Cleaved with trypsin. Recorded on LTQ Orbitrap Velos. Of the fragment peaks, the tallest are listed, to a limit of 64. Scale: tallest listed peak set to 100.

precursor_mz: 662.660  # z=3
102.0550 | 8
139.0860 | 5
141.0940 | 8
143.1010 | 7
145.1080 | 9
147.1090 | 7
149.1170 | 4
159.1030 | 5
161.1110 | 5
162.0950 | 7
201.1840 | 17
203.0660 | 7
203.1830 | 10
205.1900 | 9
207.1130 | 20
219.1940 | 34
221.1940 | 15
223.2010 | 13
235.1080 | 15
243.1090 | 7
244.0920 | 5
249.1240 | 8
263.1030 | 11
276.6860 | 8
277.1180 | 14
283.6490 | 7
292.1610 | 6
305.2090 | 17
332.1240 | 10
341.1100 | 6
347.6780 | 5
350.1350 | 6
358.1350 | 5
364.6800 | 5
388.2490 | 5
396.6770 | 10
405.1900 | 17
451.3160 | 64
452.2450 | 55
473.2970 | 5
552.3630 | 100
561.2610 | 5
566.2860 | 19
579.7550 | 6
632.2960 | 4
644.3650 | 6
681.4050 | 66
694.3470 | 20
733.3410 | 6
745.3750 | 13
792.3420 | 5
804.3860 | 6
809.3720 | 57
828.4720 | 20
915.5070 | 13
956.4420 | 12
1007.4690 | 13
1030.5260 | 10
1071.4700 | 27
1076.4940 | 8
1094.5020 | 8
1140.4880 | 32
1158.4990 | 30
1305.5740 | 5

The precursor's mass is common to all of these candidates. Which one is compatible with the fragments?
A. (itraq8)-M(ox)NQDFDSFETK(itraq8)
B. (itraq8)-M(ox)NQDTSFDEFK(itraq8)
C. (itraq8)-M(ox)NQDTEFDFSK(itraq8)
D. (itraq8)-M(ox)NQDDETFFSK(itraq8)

A, (itraq8)-M(ox)NQDFDSFETK(itraq8).

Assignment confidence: confident, 99%
Fragment ions: 451.3160 (y1) | 552.3630 (y2) | 276.6860 (y2++) | 681.4050 (y3) | 828.4720 (y4) | 915.5070 (y5) | 1030.5260 (y6) | 452.2450 (b1) | 566.2860 (b2) | 694.3470 (b3) | 809.3720 (b4) | 956.4420 (b5) | 1071.4700 (b6) | 1158.4990 (b7) | 1305.5740 (b8) | 745.3750 (b4-CH4SO) | 792.3420 (b4-NH3) | 1007.4690 (b6-CH4SO) | 1094.5020 (b7-CH4SO) | 1140.4880 (b7-H2O) | 203.0660 (int. DS) | 207.1130 (int. SF-CO) | 235.1080 (int. SF) | 243.1090 (int. NQ) | 244.0920 (int. QD) | 249.1240 (int. FE-CO) | 263.1030 (int. DF) | 277.1180 (int. FE) | 332.1240 (int. FDS-H2O) | 350.1350 (int. FDS) | 358.1350 (int. NQD) | 102.0550 (E immonium) | 305.2090 (cleaved tag)